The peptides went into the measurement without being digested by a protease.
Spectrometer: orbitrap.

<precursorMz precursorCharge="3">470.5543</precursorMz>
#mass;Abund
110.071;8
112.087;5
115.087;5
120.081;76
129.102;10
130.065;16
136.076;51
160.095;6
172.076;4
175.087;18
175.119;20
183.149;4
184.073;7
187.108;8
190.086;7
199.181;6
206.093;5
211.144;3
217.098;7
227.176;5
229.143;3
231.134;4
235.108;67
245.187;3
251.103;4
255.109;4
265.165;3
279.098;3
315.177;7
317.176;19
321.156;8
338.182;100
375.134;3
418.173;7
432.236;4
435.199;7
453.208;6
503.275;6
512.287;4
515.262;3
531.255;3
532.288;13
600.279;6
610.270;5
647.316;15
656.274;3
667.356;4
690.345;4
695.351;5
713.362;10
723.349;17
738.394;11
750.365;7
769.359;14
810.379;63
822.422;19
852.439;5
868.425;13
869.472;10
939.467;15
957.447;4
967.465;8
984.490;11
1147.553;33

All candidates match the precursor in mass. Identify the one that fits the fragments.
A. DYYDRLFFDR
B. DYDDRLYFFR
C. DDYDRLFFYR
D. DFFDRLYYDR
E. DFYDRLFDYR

Pick E, DFYDRLFDYR. b and y ions that find a matching peak: 2 for A, 2 for B, 2 for C, 4 for D and 9 for E.

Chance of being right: 0.99
Marked peaks:
y1+	175.12
y2+	338.18
y3+	453.21
y4+	600.28
y5+	713.36
y7+	984.49
y8+	1147.55
b6+	810.38
b7+	957.45
y2-NH3+	321.16
y3-H2O+	435.20
y5-H2O+	695.35
y6-NH3+	852.44
y7-NH3+	967.47
a2+	235.11
int YD-CO	251.10
int YD	279.10
int DRLF	532.29
Imm-R-NH3	112.09
Imm-F	120.08
Imm-Y	136.08